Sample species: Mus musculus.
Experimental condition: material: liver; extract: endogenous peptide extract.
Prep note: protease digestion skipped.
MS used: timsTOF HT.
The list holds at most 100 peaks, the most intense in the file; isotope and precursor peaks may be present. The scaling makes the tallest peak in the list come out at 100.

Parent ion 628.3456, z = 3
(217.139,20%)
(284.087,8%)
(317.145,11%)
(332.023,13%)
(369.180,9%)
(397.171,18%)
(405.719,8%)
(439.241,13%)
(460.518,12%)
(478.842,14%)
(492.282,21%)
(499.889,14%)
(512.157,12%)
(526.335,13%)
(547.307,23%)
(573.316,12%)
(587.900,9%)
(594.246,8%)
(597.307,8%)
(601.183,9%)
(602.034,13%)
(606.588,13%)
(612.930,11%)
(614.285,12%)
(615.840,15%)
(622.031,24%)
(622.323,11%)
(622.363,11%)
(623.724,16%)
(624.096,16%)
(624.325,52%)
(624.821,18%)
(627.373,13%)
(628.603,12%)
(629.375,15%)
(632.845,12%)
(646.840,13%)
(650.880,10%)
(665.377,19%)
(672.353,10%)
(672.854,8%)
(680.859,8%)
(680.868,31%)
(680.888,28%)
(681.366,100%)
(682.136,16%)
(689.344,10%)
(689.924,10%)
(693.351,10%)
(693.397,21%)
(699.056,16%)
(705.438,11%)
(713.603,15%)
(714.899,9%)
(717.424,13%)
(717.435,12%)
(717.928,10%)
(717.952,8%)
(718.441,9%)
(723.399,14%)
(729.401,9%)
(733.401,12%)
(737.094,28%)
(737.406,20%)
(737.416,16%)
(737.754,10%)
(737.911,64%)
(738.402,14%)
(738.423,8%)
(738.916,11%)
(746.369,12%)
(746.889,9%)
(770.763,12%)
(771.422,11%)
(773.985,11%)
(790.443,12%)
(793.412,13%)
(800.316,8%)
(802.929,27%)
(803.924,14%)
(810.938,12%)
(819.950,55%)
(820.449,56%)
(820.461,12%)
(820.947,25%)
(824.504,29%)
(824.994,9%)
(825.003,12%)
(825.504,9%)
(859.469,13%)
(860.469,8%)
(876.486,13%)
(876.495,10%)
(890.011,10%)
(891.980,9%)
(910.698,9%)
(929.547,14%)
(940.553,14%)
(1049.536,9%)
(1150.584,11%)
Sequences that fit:
1. MLPLTEENKHVAQLLF (probable, 90%)
Share of listed intensity explained: 16% | Bond coverage: 7 of 15 | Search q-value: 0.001 | Species: Mus musculus | Neutral mass: 1882.015 Da
Explained peaks:
771.422: y13^2
819.950: y14^2
876.486: y15^2
597.307: b10^2
646.840: b11^2
802.929: b14^2
859.469: b15^2
810.938: y14-H2O^2
217.139: a2
820.449: y14^2 iso1
820.947: y14^2 iso2